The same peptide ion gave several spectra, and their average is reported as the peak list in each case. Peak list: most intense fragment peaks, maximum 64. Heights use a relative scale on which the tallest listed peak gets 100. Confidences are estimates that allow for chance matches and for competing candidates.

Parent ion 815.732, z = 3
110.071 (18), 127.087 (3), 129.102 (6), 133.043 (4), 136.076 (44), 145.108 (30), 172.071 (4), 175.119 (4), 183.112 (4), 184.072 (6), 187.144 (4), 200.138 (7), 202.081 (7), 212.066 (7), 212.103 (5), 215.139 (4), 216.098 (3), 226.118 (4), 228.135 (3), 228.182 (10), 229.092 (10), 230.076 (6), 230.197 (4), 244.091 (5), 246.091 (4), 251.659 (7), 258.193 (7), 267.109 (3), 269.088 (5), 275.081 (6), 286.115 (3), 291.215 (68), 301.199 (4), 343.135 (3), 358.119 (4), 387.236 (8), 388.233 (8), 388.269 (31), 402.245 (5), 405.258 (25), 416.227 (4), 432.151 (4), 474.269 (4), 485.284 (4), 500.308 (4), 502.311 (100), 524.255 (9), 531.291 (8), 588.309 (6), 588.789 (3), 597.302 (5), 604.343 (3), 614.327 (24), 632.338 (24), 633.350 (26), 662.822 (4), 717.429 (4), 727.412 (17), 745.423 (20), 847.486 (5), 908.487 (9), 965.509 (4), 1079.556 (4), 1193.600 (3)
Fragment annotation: 291.215 = y1, 405.258 = y2, 502.311 = y3, 251.659 = y3++, 633.350 = y4, 847.486 = y6, 258.193 = b1, 387.236 = b2, 474.269 = b3, 531.291 = b4, 632.338 = b5, 745.423 = b6, 908.487 = b7, 965.509 = b8, 1079.556 = b9, 1193.600 = b10, 388.233 = y2-NH3, 485.284 = y3-NH3, 614.327 = b5-H2O, 727.412 = b6-H2O, 230.197 = a1, 604.343 = a5, 717.429 = a6, 172.071 = int. GN, 187.144 = int. TL-CO, 212.103 = int. PN, 215.139 = int. TL, 229.092 = int. NN, 246.091 = int. NM, 275.081 = int. NC[+57.0215], 286.115 = int. GNN, 133.043 = immonium C(cam), 136.076 = immonium Y, 145.108 = whole tag
Proposed peptides:
* [+144.1021]-IESGTLYGNNMNC[+57.0215]TLMPNK[+144.1021], probability 0.99
Calculated mass: 2444.1742 Da; Intensity explained: 73%; Stretches of unproven order: M11-C13, T14-L15

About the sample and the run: The sample under study is from Plasmodium falciparum. The spectra were recorded with HCD fragmentation.